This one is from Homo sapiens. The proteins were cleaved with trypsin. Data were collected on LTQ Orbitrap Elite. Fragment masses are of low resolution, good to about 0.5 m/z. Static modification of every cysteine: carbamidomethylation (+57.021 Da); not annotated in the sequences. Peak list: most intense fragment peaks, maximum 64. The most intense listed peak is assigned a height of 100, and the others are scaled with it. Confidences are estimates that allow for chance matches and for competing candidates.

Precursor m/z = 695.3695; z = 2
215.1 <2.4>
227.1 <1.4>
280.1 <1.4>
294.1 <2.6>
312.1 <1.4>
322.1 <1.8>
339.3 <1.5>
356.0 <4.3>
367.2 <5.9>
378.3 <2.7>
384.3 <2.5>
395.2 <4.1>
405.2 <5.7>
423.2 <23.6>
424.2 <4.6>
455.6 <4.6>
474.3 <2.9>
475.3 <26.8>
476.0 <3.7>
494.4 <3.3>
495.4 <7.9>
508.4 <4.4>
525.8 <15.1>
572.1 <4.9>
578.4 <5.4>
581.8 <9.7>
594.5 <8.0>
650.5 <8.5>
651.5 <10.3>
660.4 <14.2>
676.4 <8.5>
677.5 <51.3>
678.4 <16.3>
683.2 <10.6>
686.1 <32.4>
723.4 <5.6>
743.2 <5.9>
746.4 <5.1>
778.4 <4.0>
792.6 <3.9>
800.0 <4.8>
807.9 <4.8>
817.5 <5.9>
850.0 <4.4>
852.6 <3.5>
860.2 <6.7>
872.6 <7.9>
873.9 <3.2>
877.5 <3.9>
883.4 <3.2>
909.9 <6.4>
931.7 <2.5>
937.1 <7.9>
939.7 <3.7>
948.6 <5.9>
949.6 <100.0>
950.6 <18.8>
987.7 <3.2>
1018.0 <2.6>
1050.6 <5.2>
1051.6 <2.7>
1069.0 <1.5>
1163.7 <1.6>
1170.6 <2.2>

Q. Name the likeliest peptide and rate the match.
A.
  EPLTPEEVQSVR[Label:13C(6)] (prob. 99%)

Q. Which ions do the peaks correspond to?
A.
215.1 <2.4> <unassigned>
227.1 <1.4> <unassigned>
280.1 <1.4> <unassigned>
294.1 <2.6> <unassigned>
312.1 <1.4> <unassigned>
322.1 <1.8> <unassigned>
339.3 <1.5> <unassigned>
356.0 <4.3> <unassigned>
367.2 <5.9> <y3>
378.3 <2.7> <unassigned>
384.3 <2.5> <unassigned>
395.2 <4.1> <unassigned>
405.2 <5.7> <unassigned>
423.2 <23.6> <b4-H2O>
424.2 <4.6> <b4-H2O+i>
455.6 <4.6> <unassigned>
474.3 <2.9> <unassigned>
475.3 <26.8> <y8(2+)>
476.0 <3.7> <unassigned>
494.4 <3.3> <unassigned>
495.4 <7.9> <y4>
508.4 <4.4> <unassigned>
525.8 <15.1> <y9(2+)>
572.1 <4.9> <unassigned>
578.4 <5.4> <unassigned>
581.8 <9.7> <unassigned>
594.5 <8.0> <y5>
650.5 <8.5> <unassigned>
651.5 <10.3> <unassigned>
660.4 <14.2> <unassigned>
676.4 <8.5> <unassigned>
677.5 <51.3> <unassigned>
678.4 <16.3> <unassigned>
683.2 <10.6> <unassigned>
686.1 <32.4> <prec-H2O(2+)>
723.4 <5.6> <y6>
743.2 <5.9> <unassigned>
746.4 <5.1> <unassigned>
778.4 <4.0> <b7-H2O>
792.6 <3.9> <unassigned>
800.0 <4.8> <unassigned>
807.9 <4.8> <unassigned>
817.5 <5.9> <unassigned>
850.0 <4.4> <unassigned>
852.6 <3.5> <y7>
860.2 <6.7> <unassigned>
872.6 <7.9> <unassigned>
873.9 <3.2> <unassigned>
877.5 <3.9> <b8-H2O>
883.4 <3.2> <unassigned>
909.9 <6.4> <unassigned>
931.7 <2.5> <unassigned>
937.1 <7.9> <unassigned>
939.7 <3.7> <unassigned>
948.6 <5.9> <unassigned>
949.6 <100.0> <y8>
950.6 <18.8> <y8+i>
987.7 <3.2> <unassigned>
1018.0 <2.6> <unassigned>
1050.6 <5.2> <y9>
1051.6 <2.7> <y9+i>
1069.0 <1.5> <unassigned>
1163.7 <1.6> <unassigned>
1170.6 <2.2> <unassigned>